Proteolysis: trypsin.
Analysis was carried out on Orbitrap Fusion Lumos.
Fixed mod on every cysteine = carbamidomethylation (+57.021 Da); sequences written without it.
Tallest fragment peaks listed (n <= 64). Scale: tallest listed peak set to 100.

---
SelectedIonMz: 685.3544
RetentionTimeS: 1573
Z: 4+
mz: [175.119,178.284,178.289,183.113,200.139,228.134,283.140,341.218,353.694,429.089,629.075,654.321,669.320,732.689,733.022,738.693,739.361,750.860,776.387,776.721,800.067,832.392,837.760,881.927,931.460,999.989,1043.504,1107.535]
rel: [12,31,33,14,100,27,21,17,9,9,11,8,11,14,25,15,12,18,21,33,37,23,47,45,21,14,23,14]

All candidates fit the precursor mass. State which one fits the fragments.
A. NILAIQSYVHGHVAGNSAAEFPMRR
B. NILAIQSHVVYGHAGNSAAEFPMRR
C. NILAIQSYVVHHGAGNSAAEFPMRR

B: NILAIQSHVVYGHAGNSAAEFPMRR. Matching b and y ions: 11 for A, 15 for B and 12 for C.

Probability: 99%
Matched peaks: 200.139 = a2, 837.760 = y23+++, 881.927 = y16++, 800.067 = y22+++, 776.721 = y21+++ isotope, 228.134 = b2, 1043.504 = y19++, 832.392 = y15++, 931.460 = y17++, 776.387 = y21+++, 750.860 = y14++, 341.218 = b3, 738.693 = y20+++, 999.989 = y18++, 1107.535 = y20++, 175.119 = y1, 353.694 = y5++